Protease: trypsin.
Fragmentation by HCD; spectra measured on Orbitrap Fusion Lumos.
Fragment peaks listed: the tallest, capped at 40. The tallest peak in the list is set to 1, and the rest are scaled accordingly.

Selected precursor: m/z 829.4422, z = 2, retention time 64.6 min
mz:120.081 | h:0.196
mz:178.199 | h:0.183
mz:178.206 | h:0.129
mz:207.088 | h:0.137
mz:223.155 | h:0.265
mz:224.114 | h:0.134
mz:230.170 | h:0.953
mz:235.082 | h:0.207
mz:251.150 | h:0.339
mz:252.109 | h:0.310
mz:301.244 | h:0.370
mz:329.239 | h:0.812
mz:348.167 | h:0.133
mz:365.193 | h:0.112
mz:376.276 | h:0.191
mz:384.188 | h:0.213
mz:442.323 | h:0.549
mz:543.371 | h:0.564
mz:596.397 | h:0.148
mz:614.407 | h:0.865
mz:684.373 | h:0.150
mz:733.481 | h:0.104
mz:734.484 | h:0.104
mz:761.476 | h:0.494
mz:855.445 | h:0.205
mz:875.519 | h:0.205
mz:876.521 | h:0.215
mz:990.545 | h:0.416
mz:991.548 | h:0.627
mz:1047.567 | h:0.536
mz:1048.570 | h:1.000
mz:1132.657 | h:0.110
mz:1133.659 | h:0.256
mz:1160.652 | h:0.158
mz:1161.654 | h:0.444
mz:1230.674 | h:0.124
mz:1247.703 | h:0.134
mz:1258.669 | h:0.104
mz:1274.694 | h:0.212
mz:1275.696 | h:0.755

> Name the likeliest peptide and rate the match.
[TMT6plex]-VITAFNDGLNHLD (confidence 99%)

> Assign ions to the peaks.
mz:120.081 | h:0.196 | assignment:imm(F)
mz:178.199 | h:0.183 | assignment:n/a
mz:178.206 | h:0.129 | assignment:n/a
mz:207.088 | h:0.137 | assignment:n/a
mz:223.155 | h:0.265 | assignment:internal HL-CO
mz:224.114 | h:0.134 | assignment:internal NH-CO
mz:230.170 | h:0.953 | assignment:tag ion
mz:235.082 | h:0.207 | assignment:n/a
mz:251.150 | h:0.339 | assignment:internal HL
mz:252.109 | h:0.310 | assignment:internal NH
mz:301.244 | h:0.370 | assignment:a1+
mz:329.239 | h:0.812 | assignment:b1+
mz:348.167 | h:0.133 | assignment:n/a
mz:365.193 | h:0.112 | assignment:internal LNH
mz:376.276 | h:0.191 | assignment:n/a
mz:384.188 | h:0.213 | assignment:y3+
mz:442.323 | h:0.549 | assignment:b2+
mz:543.371 | h:0.564 | assignment:b3+
mz:596.397 | h:0.148 | assignment:b4-H2O+
mz:614.407 | h:0.865 | assignment:b4+
mz:684.373 | h:0.150 | assignment:n/a
mz:733.481 | h:0.104 | assignment:a5+
mz:734.484 | h:0.104 | assignment:n/a
mz:761.476 | h:0.494 | assignment:b5+
mz:855.445 | h:0.205 | assignment:n/a
mz:875.519 | h:0.205 | assignment:b6+
mz:876.521 | h:0.215 | assignment:b6+ 13C
mz:990.545 | h:0.416 | assignment:b7+
mz:991.548 | h:0.627 | assignment:n/a
mz:1047.567 | h:0.536 | assignment:b8+
mz:1048.570 | h:1.000 | assignment:n/a
mz:1132.657 | h:0.110 | assignment:a9+
mz:1133.659 | h:0.256 | assignment:n/a
mz:1160.652 | h:0.158 | assignment:b9+
mz:1161.654 | h:0.444 | assignment:n/a
mz:1230.674 | h:0.124 | assignment:n/a
mz:1247.703 | h:0.134 | assignment:n/a
mz:1258.669 | h:0.104 | assignment:n/a
mz:1274.694 | h:0.212 | assignment:b10+
mz:1275.696 | h:0.755 | assignment:n/a